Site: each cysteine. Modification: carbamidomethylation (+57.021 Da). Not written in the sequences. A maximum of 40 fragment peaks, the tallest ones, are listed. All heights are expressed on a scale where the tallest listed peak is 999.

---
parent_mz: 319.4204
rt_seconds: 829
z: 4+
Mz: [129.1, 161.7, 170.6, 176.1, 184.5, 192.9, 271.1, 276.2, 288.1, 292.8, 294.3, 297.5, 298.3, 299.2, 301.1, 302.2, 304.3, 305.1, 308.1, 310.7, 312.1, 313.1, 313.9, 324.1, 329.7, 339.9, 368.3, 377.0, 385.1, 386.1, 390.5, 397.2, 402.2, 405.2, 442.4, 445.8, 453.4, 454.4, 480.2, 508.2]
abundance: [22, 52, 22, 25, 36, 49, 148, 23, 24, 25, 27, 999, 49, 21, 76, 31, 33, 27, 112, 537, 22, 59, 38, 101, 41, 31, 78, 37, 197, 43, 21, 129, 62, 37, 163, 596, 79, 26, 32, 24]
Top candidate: RNNPDRVEFK (prob. 0.98)
Modified residues: none
Monoisotopic mass: 1273.6527 Da
Error: -0.2 ppm
Matched intensity: 51%
Bonds covered: 3 of 9
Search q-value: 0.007
Source protein: Large ribosomal subunit protein bL33A (rpmGA, P56849)
Residues: 24-33
Organism: Bacillus subtilis
Measured neutral mass: 1273.652 Da
Residues the ladder does not order: R1-N2, D5-K10
Marked peaks:
| m/z | ion |
|---|---|
| 271.1 | b2 |
| 297.5 | y7+++ |
| 385.1 | b3 |
| 386.1 | b3 iso1 |
| 397.2 | y6++ |
| 445.8 | y7++ |

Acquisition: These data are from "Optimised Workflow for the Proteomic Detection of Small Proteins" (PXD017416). Organism(s): Bacillus subtilis subsp. subtilis str. 168. Conditions of this sample: strain: 168 trp+; material: cells; extract: Lys-C digest; method: LTQ Orbitrap Elite, CID. Fragmentation was done with CID. Fragment masses are of low resolution, good to about 0.5 m/z.